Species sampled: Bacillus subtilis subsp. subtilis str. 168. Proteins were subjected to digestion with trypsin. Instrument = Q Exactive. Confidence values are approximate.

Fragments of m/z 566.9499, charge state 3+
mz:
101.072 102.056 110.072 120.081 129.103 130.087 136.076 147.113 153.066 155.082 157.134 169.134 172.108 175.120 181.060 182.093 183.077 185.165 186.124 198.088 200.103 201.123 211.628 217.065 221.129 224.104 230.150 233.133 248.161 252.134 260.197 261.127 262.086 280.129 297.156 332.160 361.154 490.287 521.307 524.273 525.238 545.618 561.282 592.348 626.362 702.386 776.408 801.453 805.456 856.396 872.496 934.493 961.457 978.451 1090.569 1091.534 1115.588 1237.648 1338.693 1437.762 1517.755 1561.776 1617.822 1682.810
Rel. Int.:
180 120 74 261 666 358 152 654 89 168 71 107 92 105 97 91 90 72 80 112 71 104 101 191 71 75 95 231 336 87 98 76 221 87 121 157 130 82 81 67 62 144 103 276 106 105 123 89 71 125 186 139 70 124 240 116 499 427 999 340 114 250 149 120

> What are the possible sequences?
#1 M[Oxidation]NVTFTLRDDELTK | 99%

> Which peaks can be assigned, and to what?
ion	m/z
y1	147.11
y2	248.16
y4	490.29
y9	1090.57
y10	1237.65
y11	1338.69
y12	1437.76
y13++	776.41
b2	262.09
b3	361.15
y1-H2O	129.10
y1-NH3	130.09
y2-H2O	230.15
b2-CH4SO	198.09
b3-CH4SO	297.16
parent-CH4SO+++	545.62
parent-NH3+++	561.28
Imm-E	102.06
Imm-F	120.08